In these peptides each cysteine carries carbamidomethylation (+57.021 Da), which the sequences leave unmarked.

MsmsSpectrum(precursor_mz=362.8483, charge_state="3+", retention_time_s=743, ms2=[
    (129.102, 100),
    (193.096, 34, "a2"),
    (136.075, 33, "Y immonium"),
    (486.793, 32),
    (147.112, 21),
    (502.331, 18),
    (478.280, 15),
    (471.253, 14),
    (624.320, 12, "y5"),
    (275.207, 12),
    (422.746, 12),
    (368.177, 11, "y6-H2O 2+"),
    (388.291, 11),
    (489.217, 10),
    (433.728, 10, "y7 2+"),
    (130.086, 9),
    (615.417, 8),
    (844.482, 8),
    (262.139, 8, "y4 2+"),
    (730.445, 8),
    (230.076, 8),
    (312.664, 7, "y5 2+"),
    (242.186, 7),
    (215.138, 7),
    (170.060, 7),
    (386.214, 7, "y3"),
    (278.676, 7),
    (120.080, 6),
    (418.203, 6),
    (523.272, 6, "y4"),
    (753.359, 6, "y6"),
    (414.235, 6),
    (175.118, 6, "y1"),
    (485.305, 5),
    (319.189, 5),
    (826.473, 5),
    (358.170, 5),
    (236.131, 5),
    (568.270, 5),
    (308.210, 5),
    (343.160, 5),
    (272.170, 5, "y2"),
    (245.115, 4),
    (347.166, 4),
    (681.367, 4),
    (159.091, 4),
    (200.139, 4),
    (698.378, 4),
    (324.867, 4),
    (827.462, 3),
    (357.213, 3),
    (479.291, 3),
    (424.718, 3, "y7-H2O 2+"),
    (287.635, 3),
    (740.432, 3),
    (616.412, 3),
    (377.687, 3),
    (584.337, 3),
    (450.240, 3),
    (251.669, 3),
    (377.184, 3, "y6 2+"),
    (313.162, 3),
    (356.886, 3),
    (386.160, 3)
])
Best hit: GYIETHNPR - 0.99
Calculated mass: 1085.5254 Da | Share of listed intensity explained: 26% | Cleavages seen: 7 of 8 | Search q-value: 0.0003 | Residues whose order the peaks leave open: G1-Y2

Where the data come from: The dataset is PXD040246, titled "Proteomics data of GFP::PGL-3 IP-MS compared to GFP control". Species sampled: Caenorhabditis elegans. Conditions of this sample: material: embryos; treatment: heat stress (26 °C); extract: GFP-Trap immunoprecipitation. The sample was digested using trypsin. Instrument and fragmentation method: Orbitrap Exploris 480, HCD.